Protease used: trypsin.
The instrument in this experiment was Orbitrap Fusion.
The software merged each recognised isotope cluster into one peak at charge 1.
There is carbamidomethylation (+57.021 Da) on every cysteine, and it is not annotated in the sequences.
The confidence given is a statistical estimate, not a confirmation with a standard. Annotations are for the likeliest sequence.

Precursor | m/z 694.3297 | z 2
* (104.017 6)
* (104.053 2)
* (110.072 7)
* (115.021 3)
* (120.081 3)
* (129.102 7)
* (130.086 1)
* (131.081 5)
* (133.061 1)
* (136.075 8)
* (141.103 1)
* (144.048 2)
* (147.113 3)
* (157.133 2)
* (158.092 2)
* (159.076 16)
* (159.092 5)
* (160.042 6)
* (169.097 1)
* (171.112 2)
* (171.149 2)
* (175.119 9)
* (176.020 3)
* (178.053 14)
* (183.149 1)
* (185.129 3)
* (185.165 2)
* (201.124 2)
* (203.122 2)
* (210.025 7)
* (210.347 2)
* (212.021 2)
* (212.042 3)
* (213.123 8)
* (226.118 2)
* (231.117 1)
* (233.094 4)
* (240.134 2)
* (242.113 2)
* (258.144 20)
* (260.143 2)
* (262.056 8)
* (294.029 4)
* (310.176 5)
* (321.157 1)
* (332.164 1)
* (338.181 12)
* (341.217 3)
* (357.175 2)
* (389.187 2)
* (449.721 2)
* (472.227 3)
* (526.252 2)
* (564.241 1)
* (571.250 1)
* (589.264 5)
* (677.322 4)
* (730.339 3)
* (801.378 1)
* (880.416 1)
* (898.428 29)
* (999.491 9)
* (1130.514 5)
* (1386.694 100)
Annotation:
* 898.428 = y8+
* 258.144 = b3+
* 159.076 = b2+
* 999.491 = y9+
* 136.075 = immonium Y
* 129.102 = y1-H2O+
* 131.081 = a2+
* 310.176 = y2+
* 589.264 = PAGFTD internal
* 1130.514 = y10+
* 147.113 = y1+
* 120.081 = immonium F
* 730.339 = y6+
* 472.227 = b5-H2O+
* 449.721 = y8++
* 104.053 = immonium M
* 240.134 = b3-H2O+
* 389.187 = b4+
* 526.252 = y4+
* 226.118 = PAG internal
* 801.378 = y7+
* 130.086 = y1-NH3+
* 880.416 = y8-H2O+
* 332.164 = VMT internal
Peptide: SAVMTPAGFTDYK
Match confidence: 0.99
Molecular formula: C62H94N14O20S; Error: -3.0 ppm; Explained intensity: 36%; Bonds covered: 9 of 12; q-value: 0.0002; Measured neutral mass: 1386.645 Da